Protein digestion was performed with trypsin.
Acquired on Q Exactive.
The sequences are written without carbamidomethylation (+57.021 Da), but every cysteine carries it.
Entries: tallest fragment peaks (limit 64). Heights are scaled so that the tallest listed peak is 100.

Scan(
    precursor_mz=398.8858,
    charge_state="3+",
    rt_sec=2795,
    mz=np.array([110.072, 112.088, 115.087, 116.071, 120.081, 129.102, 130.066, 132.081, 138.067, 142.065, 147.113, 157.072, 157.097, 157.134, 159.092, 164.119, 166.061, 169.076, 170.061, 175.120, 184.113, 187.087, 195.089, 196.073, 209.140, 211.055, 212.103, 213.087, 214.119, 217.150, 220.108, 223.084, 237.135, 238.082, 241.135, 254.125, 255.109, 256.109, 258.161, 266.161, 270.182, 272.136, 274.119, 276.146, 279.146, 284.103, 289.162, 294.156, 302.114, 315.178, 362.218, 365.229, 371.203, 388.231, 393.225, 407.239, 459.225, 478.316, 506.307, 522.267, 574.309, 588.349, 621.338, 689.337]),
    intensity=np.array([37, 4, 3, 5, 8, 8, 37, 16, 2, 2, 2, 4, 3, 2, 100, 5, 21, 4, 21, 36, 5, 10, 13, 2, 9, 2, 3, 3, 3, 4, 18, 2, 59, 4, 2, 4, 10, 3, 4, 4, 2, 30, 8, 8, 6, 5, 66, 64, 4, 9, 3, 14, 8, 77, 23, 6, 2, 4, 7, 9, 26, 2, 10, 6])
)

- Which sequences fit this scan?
  * VHGVLDWVNR	99%

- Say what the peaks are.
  {"imm. H": 110.072, "imm. R-NH3": 112.088, "GV-CO internal": 129.102, "GV internal": 157.097, "imm. W": 159.092, "y(1)": 175.120, "HG internal": 195.089, "a(2)": 209.140, "VN internal": 214.119, "b(2)": 237.135, "a(3)": 266.161, "GVL internal": 270.182, "y(2)-NH3": 272.136, "DW-CO internal": 274.119, "b(3)-H2O": 276.146, "y(4)-NH3++": 279.146, "y(2)": 289.162, "b(3)": 294.156, "DW internal": 302.114, "a(4)": 365.229, "y(3)-NH3": 371.203, "y(3)": 388.231, "b(4)": 393.225, "HGVL internal": 407.239, "a(5)": 478.316, "b(5)": 506.307, "y(4)": 574.309, "b(6)": 621.338, "y(5)": 689.337}

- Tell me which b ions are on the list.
  b2, b3, b4, b5 and b6.

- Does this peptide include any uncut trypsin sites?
  It has none.

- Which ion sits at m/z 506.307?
  m/z 506.307: b(5), the first 5 residues (VHGVL), charge 1+.

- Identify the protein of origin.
  Alanine--tRNA ligase (HMPREF9195_02221, A0AA87TFK0, Treponema medium), residues 90 to 99.